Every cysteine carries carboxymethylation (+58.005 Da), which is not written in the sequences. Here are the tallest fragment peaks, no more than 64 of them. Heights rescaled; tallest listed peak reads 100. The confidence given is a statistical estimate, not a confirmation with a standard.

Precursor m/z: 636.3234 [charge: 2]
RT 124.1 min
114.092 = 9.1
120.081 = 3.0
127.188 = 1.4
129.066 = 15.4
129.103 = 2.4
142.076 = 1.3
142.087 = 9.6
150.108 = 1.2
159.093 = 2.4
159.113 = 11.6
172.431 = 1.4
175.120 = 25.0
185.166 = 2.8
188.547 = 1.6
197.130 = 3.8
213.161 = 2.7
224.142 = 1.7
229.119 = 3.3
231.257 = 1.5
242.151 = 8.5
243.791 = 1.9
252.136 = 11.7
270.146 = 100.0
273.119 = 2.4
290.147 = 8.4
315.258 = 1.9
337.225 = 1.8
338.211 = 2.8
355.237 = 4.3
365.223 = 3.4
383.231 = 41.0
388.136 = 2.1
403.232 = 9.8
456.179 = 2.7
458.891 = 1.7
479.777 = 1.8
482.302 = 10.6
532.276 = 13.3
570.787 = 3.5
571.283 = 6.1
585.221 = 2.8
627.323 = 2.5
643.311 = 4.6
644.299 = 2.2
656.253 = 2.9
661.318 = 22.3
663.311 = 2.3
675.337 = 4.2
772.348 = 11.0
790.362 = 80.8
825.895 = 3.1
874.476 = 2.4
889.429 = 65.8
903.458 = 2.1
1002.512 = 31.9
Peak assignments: 175.120 is y_1; 290.147 is y_2; 403.232 is y_3; 532.276 is y_4; 661.318 is y_5; 790.362 is y_6; 889.429 is y_7; 1002.512 is y_8; 142.087 is b_1; 270.146 is b_2; 383.231 is b_3; 482.302 is b_4; 273.119 is y_2-17; 643.311 is y_5-18; 772.348 is y_6-18; 252.136 is b_2-18; 365.223 is b_3-18; 114.092 is a_1; 242.151 is a_2; 355.237 is a_3; 627.323 is precursor-18^2; 185.166 is LV-28 internal; 213.161 is LV internal; 229.119 is VE internal; 388.136 is EEE internal
Possible peptides: {"(+27.99)-IQLVEEELDR": 0.90}
Mods: formylation on the N-terminus
Formula: C54H90N14O21
Intensity explained: 84%
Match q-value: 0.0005
Neutral mass: 1270.632 Da
Order not shown by the fragments: none

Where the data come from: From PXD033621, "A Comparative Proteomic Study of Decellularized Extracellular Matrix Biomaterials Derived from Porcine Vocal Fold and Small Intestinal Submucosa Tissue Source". Sample source (organism): Sus scrofa. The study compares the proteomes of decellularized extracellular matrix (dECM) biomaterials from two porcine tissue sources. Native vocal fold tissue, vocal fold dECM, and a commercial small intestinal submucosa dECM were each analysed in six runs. Sample details: material: vocal fold; treatment: decellularized. Proteins were cut into peptides with trypsin. For these measurements the instrument was Orbitrap Fusion.